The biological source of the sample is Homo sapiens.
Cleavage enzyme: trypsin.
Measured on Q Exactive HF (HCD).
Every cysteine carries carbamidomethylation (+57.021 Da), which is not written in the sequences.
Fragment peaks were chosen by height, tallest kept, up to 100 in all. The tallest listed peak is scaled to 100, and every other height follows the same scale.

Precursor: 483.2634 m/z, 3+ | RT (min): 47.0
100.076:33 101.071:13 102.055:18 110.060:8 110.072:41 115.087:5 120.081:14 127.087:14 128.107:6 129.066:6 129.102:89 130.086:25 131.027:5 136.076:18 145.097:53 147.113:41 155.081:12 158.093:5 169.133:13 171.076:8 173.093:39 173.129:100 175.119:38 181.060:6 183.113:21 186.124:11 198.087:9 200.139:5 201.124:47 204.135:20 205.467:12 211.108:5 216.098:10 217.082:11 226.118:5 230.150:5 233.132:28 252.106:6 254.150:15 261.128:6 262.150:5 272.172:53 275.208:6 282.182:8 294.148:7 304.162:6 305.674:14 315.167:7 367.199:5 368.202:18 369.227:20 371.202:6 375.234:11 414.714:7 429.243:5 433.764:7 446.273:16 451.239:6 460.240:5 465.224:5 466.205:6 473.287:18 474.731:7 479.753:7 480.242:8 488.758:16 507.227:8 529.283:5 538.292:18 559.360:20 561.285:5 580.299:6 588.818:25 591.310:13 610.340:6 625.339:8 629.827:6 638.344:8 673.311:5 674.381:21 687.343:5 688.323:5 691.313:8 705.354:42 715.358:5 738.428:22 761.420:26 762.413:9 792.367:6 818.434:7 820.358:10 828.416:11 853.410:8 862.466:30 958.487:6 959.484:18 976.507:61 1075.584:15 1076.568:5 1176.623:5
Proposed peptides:
1. ATVTVNTSDLGNKK (prob. 0.99)
Mods: none
Chemical formula: C60H106N18O23
Explained intensity: 38%
Backbone bonds with an ion: 11 of 13
Order not shown by the fragments: A1-T2, G11-N12
Fragment matches:
y1-H2O+: 129.102
y1-NH3+: 130.086
a2+: 145.097
y1+: 147.113
b2-H2O+: 155.081
b2+: 173.093
b3-H2O+: 254.150
y2+: 275.208
int(TVN): 315.167
y4-NH3+: 429.243
y4+: 446.273
y9-H2O++: 479.753
y9-NH3++: 480.242
y9++: 488.758
y10-H2O++: 529.283
y10++: 538.292
y5+: 559.360
y11-NH3++: 580.299
y11++: 588.818
y6+: 674.381
y7+: 761.420
y8+: 862.466
y9-NH3+: 959.484
y9+: 976.507
y10+: 1075.584
y11+: 1176.623